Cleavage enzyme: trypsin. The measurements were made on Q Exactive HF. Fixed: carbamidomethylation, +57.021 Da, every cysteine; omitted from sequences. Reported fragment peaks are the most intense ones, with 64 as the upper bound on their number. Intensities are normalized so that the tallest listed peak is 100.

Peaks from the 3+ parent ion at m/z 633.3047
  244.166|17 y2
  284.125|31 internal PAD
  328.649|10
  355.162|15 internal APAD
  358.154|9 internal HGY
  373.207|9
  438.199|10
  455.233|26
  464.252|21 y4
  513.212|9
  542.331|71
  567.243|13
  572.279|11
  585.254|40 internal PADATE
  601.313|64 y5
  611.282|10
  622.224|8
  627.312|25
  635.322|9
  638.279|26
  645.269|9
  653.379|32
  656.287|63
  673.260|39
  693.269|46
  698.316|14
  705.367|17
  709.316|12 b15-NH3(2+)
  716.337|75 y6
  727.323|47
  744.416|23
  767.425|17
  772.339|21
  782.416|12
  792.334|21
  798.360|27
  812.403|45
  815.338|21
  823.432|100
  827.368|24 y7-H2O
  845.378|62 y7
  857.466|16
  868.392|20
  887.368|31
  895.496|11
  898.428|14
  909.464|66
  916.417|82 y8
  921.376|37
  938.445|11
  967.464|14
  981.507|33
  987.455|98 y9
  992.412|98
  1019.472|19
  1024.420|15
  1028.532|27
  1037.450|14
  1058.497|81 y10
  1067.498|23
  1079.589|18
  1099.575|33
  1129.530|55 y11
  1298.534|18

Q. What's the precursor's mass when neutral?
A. 1896.892 Da [(m/z − 1.00728) × 3].

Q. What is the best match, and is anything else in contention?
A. LAPADATEAAAAEN[Deamidated]HGYPK [very strong]

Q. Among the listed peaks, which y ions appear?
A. y2, y4, y5, y6, y7, y8, y9, y10 and y11.

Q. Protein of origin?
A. acid phosphatase (BN1205_070530, A0A0F7VDV9, Toxoplasma gondii), residues 160 to 178.

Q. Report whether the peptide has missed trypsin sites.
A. None were missed.